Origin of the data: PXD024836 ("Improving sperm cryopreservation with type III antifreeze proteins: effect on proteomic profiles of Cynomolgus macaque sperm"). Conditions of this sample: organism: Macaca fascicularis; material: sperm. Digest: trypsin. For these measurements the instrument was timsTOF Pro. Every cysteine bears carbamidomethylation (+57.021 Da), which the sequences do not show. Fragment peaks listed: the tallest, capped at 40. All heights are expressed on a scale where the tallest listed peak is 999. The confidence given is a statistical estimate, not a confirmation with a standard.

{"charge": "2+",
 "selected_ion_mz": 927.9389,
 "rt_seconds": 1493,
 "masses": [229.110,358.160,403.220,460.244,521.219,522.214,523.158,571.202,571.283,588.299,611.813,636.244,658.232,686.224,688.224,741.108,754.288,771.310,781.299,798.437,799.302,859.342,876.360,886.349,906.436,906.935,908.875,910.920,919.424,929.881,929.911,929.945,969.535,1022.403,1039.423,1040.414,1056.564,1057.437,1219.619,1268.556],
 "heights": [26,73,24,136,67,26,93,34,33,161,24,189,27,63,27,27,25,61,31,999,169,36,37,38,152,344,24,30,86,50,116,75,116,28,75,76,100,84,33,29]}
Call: IDEYDYSK(carb)PIQGQQK
Match confidence: probable, 90%
Modifications: carbamylation on K8
Monoisotopic mass: 1853.8796 Da
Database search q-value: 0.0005
Observed mass: 1853.863 Da
Identified fragments:
y7: 798.437
b5: 636.244
b6: 799.302
y5: 588.299
y4: 460.244
y8: 969.535
y9: 1056.564
int. DEYD: 523.158
p-NH3++: 919.424
b8: 1057.437
b8-NH3: 1040.414
b8-H2O: 1039.423
b3: 358.160
b4: 521.219
a6: 771.310
b7: 886.349
y10: 1219.619
y5-NH3: 571.283
b6-H2O: 781.299
y3: 403.220